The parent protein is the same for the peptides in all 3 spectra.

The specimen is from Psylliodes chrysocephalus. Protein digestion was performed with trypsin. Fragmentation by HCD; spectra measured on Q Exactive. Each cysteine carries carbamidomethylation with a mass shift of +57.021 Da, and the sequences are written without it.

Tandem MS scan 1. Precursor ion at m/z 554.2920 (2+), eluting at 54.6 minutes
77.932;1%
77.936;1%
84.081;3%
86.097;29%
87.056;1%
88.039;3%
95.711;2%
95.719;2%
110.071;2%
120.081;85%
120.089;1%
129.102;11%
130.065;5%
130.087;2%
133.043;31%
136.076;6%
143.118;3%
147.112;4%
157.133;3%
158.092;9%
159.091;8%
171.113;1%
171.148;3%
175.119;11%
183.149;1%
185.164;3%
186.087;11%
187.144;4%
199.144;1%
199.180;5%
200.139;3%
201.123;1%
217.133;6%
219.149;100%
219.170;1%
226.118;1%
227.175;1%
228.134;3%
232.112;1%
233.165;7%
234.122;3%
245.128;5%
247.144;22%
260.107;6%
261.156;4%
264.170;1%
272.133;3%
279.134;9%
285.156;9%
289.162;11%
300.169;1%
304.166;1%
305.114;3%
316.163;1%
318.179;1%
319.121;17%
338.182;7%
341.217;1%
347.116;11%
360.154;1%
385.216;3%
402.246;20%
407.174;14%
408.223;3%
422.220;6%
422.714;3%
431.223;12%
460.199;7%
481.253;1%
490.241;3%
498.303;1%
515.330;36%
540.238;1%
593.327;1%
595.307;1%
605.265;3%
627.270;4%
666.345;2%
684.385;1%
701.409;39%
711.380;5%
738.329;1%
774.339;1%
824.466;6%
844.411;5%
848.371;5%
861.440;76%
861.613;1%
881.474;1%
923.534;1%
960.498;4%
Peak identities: 175.12 [y1], 289.16 [y2], 402.25 [y3], 515.33 [y4], 701.41 [y5], 861.44 [y6], 431.22 [y6++], 247.14 [b2], 407.17 [b3], 158.09 [y1-NH3], 272.13 [y2-NH3], 385.22 [y3-NH3], 498.30 [y4-NH3], 684.39 [y5-NH3], 844.41 [y6-NH3], 422.71 [y6-NH3++], 219.15 [a2], 199.18 [internal LL-CO], 200.14 [internal LN-CO], 227.18 [internal LL], 228.13 [internal LN], 232.11 [internal VC-CO], 260.11 [internal VC], 300.17 [internal WL], 319.12 [internal CW-CO], 341.22 [internal LLN], 347.12 [internal CW], 460.20 [internal CWL], 86.10 [immonium L/I], 87.06 [immonium N], 120.08 [immonium F], 133.04 [immonium C(cam)], 159.09 [immonium W]
Assignment: FVCWLLNR
Assignment confidence: high

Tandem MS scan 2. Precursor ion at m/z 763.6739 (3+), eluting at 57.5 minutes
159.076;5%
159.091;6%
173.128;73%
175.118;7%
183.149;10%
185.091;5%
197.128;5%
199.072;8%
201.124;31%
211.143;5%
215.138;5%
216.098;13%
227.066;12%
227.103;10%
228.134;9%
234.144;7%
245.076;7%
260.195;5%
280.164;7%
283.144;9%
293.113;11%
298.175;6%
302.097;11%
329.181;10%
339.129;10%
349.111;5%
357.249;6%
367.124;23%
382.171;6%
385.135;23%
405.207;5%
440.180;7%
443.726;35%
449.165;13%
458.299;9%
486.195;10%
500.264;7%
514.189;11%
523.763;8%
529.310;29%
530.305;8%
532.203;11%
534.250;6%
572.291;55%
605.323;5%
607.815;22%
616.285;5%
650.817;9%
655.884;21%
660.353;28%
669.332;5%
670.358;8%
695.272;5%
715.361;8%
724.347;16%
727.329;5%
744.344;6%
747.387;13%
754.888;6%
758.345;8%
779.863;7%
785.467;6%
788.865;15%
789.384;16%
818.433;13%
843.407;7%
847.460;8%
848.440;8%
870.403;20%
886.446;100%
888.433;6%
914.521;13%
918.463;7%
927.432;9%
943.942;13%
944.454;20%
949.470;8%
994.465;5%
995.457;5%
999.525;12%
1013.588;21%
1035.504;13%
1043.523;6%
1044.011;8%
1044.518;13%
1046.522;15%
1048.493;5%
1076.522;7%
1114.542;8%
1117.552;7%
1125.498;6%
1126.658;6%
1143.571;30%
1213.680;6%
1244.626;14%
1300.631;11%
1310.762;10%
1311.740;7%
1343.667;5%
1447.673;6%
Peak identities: 529.31 [y4], 660.35 [y5], 789.38 [y6], 886.45 [y7], 443.73 [y7++], 999.53 [y8], 500.26 [y8++], 1114.54 [y9], 1300.63 [y11], 650.82 [y11++], 1447.67 [y12], 724.35 [y12++], 788.87 [y13++], 870.40 [y14++], 943.94 [y15++], 994.47 [y16++], 245.08 [b2], 302.10 [b3], 779.86 [y13-H2O++], 227.07 [b2-H2O], 385.14 [b4-H2O], 532.20 [b5-H2O], 695.27 [b6-H2O], 440.18 [internal FYE], 449.17 [internal FGED]
Assignment: EDGTFYEFGEDIPEMPERK
Assignment confidence: high

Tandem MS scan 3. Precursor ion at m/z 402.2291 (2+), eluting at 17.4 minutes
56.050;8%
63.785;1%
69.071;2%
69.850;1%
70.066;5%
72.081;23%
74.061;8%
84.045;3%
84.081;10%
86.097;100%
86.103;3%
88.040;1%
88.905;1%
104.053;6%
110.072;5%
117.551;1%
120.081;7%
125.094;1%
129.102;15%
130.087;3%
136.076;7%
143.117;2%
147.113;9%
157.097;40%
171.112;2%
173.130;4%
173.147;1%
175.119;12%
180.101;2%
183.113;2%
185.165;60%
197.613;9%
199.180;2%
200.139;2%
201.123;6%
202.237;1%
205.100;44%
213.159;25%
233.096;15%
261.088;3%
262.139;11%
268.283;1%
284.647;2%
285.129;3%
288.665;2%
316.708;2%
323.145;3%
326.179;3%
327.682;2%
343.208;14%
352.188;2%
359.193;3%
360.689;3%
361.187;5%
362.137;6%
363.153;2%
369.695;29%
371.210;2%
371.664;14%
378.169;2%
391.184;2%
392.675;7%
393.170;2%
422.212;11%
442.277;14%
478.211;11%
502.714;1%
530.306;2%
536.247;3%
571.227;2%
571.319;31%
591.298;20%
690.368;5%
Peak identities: 147.11 [y1], 262.14 [y2], 391.18 [y3], 478.21 [y4], 591.30 [y5], 690.37 [y6], 213.16 [b2], 129.10 [y1-H2O], 130.09 [y1-NH3], 185.17 [a2], 72.08 [immonium V], 84.05 [immonium E-H2O], 84.08 [immonium K-NH3], 86.10 [immonium L/I], 88.04 [immonium D]
Assignment: IVISEDK
Assignment confidence: high

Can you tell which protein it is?
Asparagine--tRNA ligase, cytoplasmic (PSYICH_LOCUS12245, A0A9P0D5D8).

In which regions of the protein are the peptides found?
IVISEDK (104-110), EDGTFYEFGEDIPEMPERK (411-429), FVCWLLNR (526-533).

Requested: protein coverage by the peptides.
The coverage comes to 34 of 551 residues, or 6%.